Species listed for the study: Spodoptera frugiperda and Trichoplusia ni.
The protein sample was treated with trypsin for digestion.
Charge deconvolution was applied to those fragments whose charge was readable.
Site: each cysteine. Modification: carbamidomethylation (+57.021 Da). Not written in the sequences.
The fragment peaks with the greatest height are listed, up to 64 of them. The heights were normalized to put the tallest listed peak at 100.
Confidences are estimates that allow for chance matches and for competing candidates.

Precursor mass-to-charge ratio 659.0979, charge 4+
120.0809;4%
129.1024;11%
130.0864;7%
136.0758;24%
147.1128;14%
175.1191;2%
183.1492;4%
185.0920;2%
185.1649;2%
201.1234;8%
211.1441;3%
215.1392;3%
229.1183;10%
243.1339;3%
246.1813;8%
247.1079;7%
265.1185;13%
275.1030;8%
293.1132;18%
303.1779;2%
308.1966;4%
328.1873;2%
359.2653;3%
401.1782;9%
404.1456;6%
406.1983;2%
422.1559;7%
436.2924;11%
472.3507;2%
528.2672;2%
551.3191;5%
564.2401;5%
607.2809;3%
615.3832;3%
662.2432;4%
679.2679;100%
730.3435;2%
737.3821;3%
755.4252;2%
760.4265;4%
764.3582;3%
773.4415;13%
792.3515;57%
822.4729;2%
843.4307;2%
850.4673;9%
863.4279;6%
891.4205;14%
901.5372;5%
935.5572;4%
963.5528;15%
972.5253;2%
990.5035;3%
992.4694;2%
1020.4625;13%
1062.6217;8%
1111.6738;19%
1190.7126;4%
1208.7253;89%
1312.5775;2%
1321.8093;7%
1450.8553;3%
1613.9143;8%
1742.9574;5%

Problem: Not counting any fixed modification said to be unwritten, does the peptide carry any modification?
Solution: Yes. On the peptide: deamidation on N16.

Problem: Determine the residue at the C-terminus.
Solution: Lysine, symbol K.

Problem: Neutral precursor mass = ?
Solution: In daltons, 2632.362, from (m/z − 1.00728) × 4.

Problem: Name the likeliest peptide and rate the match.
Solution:
1) REDYDIVEYELPPLKN(+0.98)GEILVK (0.95)

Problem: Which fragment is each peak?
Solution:
* 147.1128 = y1
* 246.1813 = y2
* 359.2653 = y3
* 472.3507 = y4
* 773.4415 = y7
* 901.5372 = y8
* 1111.6738 = y10
* 1208.7253 = y11
* 1321.8093 = y12
* 1450.8553 = y13
* 1613.9143 = y14
* 1742.9574 = y15
* 401.1782 = b3
* 564.2401 = b4
* 679.2679 = b5
* 792.3515 = b6
* 891.4205 = b7
* 1020.4625 = b8
* 1312.5775 = b10
* 129.1024 = y1-H2O
* 130.0864 = y1-NH3
* 755.4252 = y7-H2O
* 1190.7126 = y11-H2O
* 662.2432 = b5-NH3
* 764.3582 = a6
* 863.4279 = a7
* 992.4694 = a8
* 183.1492 = LP-CO internal
* 201.1234 = DI-CO internal
* 211.1441 = LP internal
* 215.1392 = EL-CO internal
* 229.1183 = DI internal
* 243.1339 = EL internal
* 265.1185 = EY-CO internal
* 275.1030 = EY-H2O internal
* 293.1132 = EY internal
* 308.1966 = LPP internal
* 328.1873 = DIV internal
* 404.1456 = EYE-H2O internal
* 406.1983 = YEL internal
* 422.1559 = EYE internal
* 436.2924 = PPLK internal
* 551.3191 = PPLKN(+0.98) internal
* 136.0758 = immonium Y